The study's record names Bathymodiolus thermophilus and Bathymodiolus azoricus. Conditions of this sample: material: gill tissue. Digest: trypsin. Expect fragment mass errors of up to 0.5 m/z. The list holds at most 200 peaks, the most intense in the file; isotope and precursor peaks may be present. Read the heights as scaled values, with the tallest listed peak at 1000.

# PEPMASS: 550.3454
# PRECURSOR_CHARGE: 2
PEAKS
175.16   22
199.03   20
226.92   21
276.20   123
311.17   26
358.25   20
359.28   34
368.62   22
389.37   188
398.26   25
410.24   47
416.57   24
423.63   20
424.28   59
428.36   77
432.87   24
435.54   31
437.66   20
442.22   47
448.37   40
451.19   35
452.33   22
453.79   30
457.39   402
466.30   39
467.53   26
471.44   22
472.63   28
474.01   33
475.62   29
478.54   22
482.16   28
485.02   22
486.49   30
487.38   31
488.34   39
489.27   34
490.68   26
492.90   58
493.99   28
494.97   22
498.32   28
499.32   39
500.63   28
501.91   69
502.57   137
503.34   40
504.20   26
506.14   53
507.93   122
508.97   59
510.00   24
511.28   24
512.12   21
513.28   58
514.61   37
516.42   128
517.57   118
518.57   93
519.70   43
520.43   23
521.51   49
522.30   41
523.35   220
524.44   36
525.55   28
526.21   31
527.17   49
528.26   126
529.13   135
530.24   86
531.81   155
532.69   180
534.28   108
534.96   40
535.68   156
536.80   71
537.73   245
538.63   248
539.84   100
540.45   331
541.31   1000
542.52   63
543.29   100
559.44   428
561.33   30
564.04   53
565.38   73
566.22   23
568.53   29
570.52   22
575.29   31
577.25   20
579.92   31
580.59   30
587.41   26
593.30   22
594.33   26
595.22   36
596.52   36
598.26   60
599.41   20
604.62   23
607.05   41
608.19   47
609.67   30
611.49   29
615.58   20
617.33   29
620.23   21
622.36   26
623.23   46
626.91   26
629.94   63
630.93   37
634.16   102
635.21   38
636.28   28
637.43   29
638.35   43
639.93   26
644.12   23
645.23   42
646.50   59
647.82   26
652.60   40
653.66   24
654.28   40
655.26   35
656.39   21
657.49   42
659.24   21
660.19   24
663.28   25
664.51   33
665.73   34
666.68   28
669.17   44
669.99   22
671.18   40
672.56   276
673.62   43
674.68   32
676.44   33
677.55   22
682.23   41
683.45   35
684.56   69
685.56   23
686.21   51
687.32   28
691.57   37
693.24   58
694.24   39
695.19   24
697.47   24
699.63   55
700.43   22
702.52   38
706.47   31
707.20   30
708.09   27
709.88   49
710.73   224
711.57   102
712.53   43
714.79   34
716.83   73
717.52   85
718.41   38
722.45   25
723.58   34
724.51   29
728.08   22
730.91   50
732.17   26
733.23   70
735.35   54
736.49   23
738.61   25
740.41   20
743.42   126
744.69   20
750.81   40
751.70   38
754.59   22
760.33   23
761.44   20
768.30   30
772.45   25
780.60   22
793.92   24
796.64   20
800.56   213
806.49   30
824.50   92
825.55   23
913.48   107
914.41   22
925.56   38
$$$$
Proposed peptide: VSLGALGIITR
Estimated confidence: 99%
Modifications: none
Calculated monoisotopic mass: 1098.6761 Da
Mass error: +0.1 ppm
Bonds covered: 9 of 10
Labelled peaks: 175.16 y1, 276.20 y2, 389.37 y3, 428.36 b5, 457.39 y9^2, 502.57 y4, 523.35 b6-H2O, 524.44 b6-H2O 13C, 559.44 y5, 672.56 y6, 673.62 y6 13C, 743.42 y7, 800.56 y8, 824.50 b9, 825.55 b9 13C, 913.48 y9, 914.41 y9 13C